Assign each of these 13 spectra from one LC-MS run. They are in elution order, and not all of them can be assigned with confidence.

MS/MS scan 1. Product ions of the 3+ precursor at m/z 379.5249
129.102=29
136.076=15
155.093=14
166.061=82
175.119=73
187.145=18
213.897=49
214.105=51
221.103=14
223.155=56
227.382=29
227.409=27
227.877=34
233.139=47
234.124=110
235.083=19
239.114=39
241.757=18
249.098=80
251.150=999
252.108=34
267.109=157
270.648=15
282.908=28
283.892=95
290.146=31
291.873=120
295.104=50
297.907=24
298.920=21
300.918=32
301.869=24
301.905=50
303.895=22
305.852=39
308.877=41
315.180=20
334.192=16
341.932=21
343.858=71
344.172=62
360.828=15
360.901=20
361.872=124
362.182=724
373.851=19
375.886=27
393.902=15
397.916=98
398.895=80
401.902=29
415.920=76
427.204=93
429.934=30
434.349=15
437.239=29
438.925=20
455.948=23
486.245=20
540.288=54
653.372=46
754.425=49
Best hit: MNHTIIHDR
Est. probability: 90%
Elemental formula: C47H77N17O14S; Bond coverage: 6 of 8; Stretches of unproven order: M1-H3
Explained peaks: 175.119 [y1] | 214.105 [y3 2+] | 270.648 [y4 2+] | 290.146 [y2] | 373.851 [parent-NH3 3+] | 427.204 [y3] | 437.239 [y7-H2O 2+] | 540.288 [y4] | 653.372 [y5] | 754.425 [y6]

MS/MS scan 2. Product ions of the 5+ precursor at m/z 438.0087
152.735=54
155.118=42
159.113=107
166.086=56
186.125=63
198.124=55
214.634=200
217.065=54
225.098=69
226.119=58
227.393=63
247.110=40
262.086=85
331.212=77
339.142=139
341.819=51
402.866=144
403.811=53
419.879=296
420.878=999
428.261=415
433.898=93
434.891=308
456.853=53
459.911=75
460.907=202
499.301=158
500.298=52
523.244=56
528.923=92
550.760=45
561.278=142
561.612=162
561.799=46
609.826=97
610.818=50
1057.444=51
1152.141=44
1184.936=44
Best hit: GSVM(+15.99)NPNDHPHGGGEGKAPVGR
Est. probability: 90%
Elemental formula: C89H140N32O31S; Bond coverage: 6 of 21; Stretches of unproven order: G1-N5, N7-H9, P10-K17, V20-R22
Explained peaks: 214.634 [y4 2+] | 226.119 [b3-H2O] | 331.212 [y3] | 428.261 [y4] | 499.301 [y5] | 528.923 [y16 3+] | 561.278 [y17 3+] | 561.612 [y17 3+ isotope] | 609.826 [y13 2+]

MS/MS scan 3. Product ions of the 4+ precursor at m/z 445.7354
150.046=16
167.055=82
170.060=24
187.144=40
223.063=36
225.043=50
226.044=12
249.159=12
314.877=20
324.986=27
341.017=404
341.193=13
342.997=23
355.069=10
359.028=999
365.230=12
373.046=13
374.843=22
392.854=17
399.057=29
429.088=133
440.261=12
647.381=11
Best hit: KHVPVYIQEDMVGHK
Est. probability: 60%
Explained peaks: 341.193 [y3] | 365.230 [b3] | 440.261 [y4]

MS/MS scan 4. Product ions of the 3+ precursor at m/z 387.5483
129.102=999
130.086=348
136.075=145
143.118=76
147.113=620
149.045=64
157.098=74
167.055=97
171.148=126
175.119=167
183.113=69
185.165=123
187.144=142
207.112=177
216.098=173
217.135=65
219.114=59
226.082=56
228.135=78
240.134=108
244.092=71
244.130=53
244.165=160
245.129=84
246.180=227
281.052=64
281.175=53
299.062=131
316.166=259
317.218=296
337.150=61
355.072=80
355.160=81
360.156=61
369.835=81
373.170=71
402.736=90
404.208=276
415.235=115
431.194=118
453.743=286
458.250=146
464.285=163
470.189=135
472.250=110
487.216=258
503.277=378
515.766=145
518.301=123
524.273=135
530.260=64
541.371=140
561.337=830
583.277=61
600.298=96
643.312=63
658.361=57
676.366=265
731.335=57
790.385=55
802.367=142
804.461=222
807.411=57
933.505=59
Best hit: INEKDPFAVK
Est. probability: 99%
Elemental formula: C53H85N13O16; Bond coverage: 9 of 9; Stretches of unproven order: none
Explained peaks: 129.102 [y1-H2O] | 130.086 [y1-NH3] | 147.113 [y1] | 228.135 [b2] | 246.180 [y2] | 281.175 [y5 2+] | 316.166 [internal-PFA] | 317.218 [y3] | 355.160 [internal-EKD-H2O] | 360.156 [internal-DPF] | 373.170 [internal-EKD] | 402.736 [y7 2+] | 415.235 [internal-PFAV] | 431.194 [internal-DPFA] | 458.250 [y8-H2O 2+] | 464.285 [y4] | 487.216 [internal-NEKD] | 515.766 [y9-NH3 2+] | 524.273 [y9 2+] | 561.337 [y5] | 583.277 [b5-NH3] | 600.298 [b5] | 658.361 [y6-H2O] | 676.366 [y6] | 804.461 [y7] | 933.505 [y8]

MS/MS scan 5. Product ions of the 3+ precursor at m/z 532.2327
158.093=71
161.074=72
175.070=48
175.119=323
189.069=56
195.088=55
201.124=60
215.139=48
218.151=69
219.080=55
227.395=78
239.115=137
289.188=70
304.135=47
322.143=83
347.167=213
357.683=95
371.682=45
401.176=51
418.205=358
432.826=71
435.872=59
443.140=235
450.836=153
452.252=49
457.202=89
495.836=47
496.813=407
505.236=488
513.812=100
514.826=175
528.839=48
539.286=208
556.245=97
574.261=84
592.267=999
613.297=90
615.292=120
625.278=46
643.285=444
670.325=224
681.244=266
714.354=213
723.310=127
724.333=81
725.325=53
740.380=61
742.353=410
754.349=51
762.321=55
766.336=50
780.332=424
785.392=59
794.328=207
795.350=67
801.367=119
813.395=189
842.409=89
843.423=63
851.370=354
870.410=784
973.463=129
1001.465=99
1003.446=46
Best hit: THPDDDIMMSYAAK
Est. probability: 90%
Elemental formula: C67H103N17O24S2; Bond coverage: 8 of 13; Stretches of unproven order: T1-H2, P3-D6, A13-K14
Explained peaks: 201.124 [y2-NH3] | 218.151 [y2] | 239.115 [b2] | 289.188 [y3] | 452.252 [y4] | 539.286 [y5] | 670.325 [y6] | 681.244 [b6] | 766.336 [a7] | 794.328 [b7] | 801.367 [y7]

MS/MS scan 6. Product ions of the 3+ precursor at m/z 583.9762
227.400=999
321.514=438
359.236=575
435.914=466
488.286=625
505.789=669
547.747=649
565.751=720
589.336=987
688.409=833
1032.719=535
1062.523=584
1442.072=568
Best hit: YSIRGENLEVTEAIR
Est. probability: 90%
Elemental formula: C75H124N22O26; Bond coverage: 4 of 14; Stretches of unproven order: Y1-E9, A13-R15
Explained peaks: 359.236 [y3] | 488.286 [y4] | 589.336 [y5] | 688.409 [y6] | 1062.523 [b9]

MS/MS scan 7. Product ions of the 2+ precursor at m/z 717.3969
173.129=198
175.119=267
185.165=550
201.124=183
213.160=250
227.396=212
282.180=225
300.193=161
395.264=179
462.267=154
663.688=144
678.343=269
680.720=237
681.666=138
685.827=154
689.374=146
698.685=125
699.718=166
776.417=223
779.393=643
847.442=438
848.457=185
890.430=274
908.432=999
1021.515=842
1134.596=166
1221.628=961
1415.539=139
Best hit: LVSLLETSESTVR
Est. probability: 99%
Elemental formula: C61H108N16O23; Bond coverage: 8 of 12; Stretches of unproven order: L1-V2, S8-E9, S10-V12
Explained peaks: 173.129 [internal-SL-CO] | 175.119 [y1] | 185.165 [a2] | 201.124 [internal-SL] | 213.160 [b2] | 282.180 [b3-H2O] | 300.193 [b3] | 395.264 [b4-H2O] | 462.267 [y4] | 678.343 [y6] | 779.393 [y7] | 890.430 [y8-H2O] | 908.432 [y8] | 1021.515 [y9] | 1134.596 [y10] | 1221.628 [y11]

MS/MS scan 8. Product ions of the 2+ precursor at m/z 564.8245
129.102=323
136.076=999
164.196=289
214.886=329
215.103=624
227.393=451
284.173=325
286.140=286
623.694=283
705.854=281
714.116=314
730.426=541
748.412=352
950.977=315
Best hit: VDALSFIVHK
Est. probability: 90%
Elemental formula: C53H85N13O14; Bond coverage: 4 of 9; Stretches of unproven order: V1-D2, S5-V8, H9-K10
Explained peaks: 129.102 [y1-H2O] | 215.103 [b2] | 284.173 [y2] | 286.140 [b3] | 730.426 [y6]

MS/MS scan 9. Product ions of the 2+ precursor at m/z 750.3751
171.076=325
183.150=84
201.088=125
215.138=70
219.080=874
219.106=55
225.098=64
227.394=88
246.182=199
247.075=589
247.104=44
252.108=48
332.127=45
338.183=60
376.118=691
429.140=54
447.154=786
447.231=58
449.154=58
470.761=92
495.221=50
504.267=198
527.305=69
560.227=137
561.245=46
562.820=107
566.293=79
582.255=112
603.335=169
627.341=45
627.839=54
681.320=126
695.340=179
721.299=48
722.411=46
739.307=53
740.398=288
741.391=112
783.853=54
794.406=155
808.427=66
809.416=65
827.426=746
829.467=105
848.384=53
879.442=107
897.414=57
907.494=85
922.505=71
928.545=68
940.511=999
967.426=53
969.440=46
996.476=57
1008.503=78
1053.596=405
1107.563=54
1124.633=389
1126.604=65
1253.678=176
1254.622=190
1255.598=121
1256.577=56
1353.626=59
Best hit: DMEAILSHVEEVK
Est. probability: 99%
Elemental formula: C64H106N16O23S; Bond coverage: 10 of 12; Stretches of unproven order: D1-M2
Explained peaks: 201.088 [internal-EA] | 219.080 [a2] | 225.098 [internal-SH] | 246.182 [y2] | 247.075 [b2] | 332.127 [internal-MEA] | 338.183 [internal-LSH] | 376.118 [b3] | 429.140 [b4-H2O] | 447.154 [b4] | 470.761 [y8 2+] | 495.221 [internal-HVEE] | 504.267 [y4] | 527.305 [y9 2+] | 562.820 [y10 2+] | 603.335 [y5] | 627.341 [y11 2+] | 627.839 [y11 2+ isotope] | 740.398 [y6] | 809.416 [y7-H2O] | 827.426 [y7] | 897.414 [b8] | 922.505 [y8-H2O] | 940.511 [y8] | 996.476 [b9] | 1053.596 [y9] | 1124.633 [y10] | 1253.678 [y11] | 1353.626 [b12]

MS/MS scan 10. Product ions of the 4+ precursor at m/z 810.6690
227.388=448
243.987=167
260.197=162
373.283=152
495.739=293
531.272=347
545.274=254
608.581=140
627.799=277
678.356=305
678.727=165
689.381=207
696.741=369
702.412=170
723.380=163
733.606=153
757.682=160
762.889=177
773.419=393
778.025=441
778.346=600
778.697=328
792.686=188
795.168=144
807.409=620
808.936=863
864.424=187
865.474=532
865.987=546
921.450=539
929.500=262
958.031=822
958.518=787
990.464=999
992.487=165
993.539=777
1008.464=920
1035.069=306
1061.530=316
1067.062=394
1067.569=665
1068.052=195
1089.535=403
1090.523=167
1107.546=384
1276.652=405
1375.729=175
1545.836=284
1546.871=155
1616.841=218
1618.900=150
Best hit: AVVHGDVEGGSVM(+15.99)AGQIAGLVSKEETAEEILK
Est. probability: 99%
Elemental formula: C138H231N37O50S; Bond coverage: 18 of 31; Stretches of unproven order: A1-V7, G19-L20, S22-K23, E24-T26, A27-E29, L31-K32
Explained peaks: 260.197 [y2] | 373.283 [y3] | 495.739 [b11-H2O 2+] | 531.272 [y9 2+] | 545.274 [b12-H2O 2+] | 627.799 [b13 2+] | 678.356 [b7] | 702.412 [y6] | 773.419 [y14 2+] | 807.409 [b8] | 808.936 [y15 2+] | 864.424 [b9] | 865.474 [y16 2+] | 921.450 [b10] | 929.500 [y17 2+] | 958.031 [y18 2+] | 990.464 [b11-H2O] | 993.539 [y19 2+] | 1008.464 [b11] | 1061.530 [y9] | 1067.062 [y20 2+] | 1067.569 [y20 2+ isotope] | 1089.535 [b12-H2O] | 1107.546 [b12] | 1276.652 [y11] | 1375.729 [y12] | 1545.836 [y14]

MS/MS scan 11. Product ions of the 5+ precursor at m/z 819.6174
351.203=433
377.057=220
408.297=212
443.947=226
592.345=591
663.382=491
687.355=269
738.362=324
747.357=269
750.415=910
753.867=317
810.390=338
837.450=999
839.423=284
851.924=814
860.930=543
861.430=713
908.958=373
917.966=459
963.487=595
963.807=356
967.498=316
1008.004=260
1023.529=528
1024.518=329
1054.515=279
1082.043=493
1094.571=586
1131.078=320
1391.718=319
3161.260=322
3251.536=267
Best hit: NIESGIAHIHATFNNTIVM(+15.99)ITDVHGNAIAWSSAGALGFK
Est. probability: 90%
Elemental formula: C182H281N51O55S; Bond coverage: 11 of 38; Stretches of unproven order: N1-F13, V18-I28, G34-L36, G37-K39
Explained peaks: 351.203 [y3] | 592.345 [y6] | 663.382 [y7] | 687.355 [b13-H2O 2+] | 750.415 [y8] | 810.390 [b15 2+] | 837.450 [y9] | 851.924 [b16-H2O 2+] | 860.930 [b16 2+] | 861.430 [b16 2+ isotope] | 908.958 [b17-NH3 2+] | 1023.529 [y10] | 1024.518 [b29 3+] | 1094.571 [y11] | 1131.078 [y22 2+] | 1391.718 [b13]

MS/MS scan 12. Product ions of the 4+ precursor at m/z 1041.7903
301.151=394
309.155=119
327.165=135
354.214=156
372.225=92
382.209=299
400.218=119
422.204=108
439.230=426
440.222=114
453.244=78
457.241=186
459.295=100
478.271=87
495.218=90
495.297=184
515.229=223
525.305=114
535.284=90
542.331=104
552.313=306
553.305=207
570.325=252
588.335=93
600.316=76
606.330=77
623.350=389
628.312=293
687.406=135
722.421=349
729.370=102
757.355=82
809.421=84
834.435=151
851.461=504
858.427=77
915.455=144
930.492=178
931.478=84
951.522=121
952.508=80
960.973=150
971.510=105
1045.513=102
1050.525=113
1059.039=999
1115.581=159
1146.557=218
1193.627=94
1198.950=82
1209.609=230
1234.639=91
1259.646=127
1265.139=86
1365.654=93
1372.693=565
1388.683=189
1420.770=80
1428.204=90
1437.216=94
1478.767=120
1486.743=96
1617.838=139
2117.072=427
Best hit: SVNVGLPGNLLQVEPTQGMIPVTSDTKEITDQDVENVVK
Est. probability: 99%
Elemental formula: C179H299N47O64S; Bond coverage: 21 of 38; Stretches of unproven order: S1-N3, P7-L10, L11-Q12, P15-Q17, G18-M19, P21-V22, T23-D25, T26-K27, Q32-D33, N36-K39
Explained peaks: 301.151 [b3] | 309.155 [internal-PTQ-H2O] | 327.165 [internal-PTQ] | 372.225 [a4] | 382.209 [b4-H2O] | 400.218 [b4] | 439.230 [b5-H2O] | 440.222 [b5-NH3] | 457.241 [b5] | 459.295 [y4] | 495.297 [internal-PGNLL] | 515.229 [internal-PTQGM] | 542.331 [a6] | 552.313 [b6-H2O] | 553.305 [b6-NH3] | 570.325 [b6] | 588.335 [y5] | 623.350 [internal-PGNLLQ] | 628.312 [internal-PTQGMI] | 687.406 [y6] | 809.421 [y14 2+] | 858.427 [y15-NH3 2+] | 915.455 [y25 3+] | 930.492 [y8] | 951.522 [b10] | 960.973 [y17 2+] | 1045.513 [y9] | 1050.525 [y19-NH3 2+] | 1059.039 [y19 2+] | 1115.581 [y20 2+] | 1146.557 [y10] | 1198.950 [y33 3+] | 1209.609 [y22 2+] | 1259.646 [y11] | 1265.139 [y23-NH3 2+] | 1372.693 [y25 2+] | 1388.683 [y12] | 1420.770 [b14] | 1428.204 [y26-H2O 2+] | 1437.216 [y26 2+] | 1486.743 [y27 2+] | 1617.838 [y14] | 2117.072 [y19]

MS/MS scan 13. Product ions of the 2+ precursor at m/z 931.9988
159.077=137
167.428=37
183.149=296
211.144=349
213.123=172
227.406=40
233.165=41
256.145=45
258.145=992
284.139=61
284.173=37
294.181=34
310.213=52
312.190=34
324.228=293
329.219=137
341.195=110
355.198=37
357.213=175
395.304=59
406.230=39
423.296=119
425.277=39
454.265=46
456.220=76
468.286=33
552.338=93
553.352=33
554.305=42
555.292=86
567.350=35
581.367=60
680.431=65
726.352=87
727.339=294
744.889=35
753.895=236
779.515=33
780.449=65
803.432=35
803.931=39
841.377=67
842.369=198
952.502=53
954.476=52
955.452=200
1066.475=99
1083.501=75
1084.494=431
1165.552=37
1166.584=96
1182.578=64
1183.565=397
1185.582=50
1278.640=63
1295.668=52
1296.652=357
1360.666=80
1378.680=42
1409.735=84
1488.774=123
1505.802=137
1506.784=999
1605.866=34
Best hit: KDIPILTMGFTEAEAVK
Est. probability: 90%
Elemental formula: C84H139N19O26S; Bond coverage: 4 of 16; Stretches of unproven order: K1-I3, T7-K17
Explained peaks: 324.228 [internal-IPI] | 329.219 [a3] | 357.213 [b3] | 425.277 [internal-PILT] | 454.265 [b4] | 567.350 [b5] | 680.431 [b6] | 744.889 [y14-H2O 2+] | 753.895 [y14 2+] | 1165.552 [y11-H2O] | 1183.565 [y11] | 1278.640 [y12-H2O] | 1296.652 [y12] | 1409.735 [y13] | 1488.774 [y14-H2O] | 1506.784 [y14]

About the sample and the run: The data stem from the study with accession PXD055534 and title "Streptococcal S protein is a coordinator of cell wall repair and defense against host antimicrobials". Organism: Streptococcus pneumoniae D39. Sample conditions: strain: D39; material: cell lysate; medium: C+Y medium; time: exponential phase (OD600 0.2); extract: GFP-Trap pull-down. The peptides come from proteins digested with trypsin. Run on Orbitrap Exploris 480.